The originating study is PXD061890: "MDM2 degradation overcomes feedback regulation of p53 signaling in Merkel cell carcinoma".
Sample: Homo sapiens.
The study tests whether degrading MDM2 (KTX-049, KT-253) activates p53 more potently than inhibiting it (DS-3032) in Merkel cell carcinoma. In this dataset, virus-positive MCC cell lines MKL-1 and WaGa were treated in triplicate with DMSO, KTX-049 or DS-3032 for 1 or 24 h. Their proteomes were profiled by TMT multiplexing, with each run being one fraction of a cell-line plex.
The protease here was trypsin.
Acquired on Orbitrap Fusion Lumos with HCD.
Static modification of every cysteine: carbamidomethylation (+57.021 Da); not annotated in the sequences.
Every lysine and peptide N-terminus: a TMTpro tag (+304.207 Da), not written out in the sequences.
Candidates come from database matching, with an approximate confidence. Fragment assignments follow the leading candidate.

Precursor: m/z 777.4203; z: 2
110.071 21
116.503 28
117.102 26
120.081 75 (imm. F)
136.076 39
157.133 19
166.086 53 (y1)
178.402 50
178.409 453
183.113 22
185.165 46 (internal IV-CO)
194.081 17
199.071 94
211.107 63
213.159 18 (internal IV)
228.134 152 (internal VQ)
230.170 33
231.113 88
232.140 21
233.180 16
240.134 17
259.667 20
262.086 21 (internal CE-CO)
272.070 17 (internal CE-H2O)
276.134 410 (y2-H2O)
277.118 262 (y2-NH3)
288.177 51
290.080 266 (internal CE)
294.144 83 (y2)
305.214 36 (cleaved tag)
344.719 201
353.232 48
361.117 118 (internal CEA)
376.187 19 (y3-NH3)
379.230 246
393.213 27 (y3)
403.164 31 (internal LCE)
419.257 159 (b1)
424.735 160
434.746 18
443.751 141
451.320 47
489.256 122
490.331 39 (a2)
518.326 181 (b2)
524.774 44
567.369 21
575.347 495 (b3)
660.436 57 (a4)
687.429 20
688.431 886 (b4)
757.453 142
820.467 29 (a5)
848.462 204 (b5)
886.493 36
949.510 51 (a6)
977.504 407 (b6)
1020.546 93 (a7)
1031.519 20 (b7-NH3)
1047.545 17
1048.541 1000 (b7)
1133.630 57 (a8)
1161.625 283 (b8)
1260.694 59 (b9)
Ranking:
* NVGLCEAIVQF	99%
Molecular formula: C63[13C]7H113N15[15N]2O20S | Bonds covered: 10 of 10 | Taxon: Homo sapiens | Peptide ends: one end was not made by the enzyme | Order taken from the database: none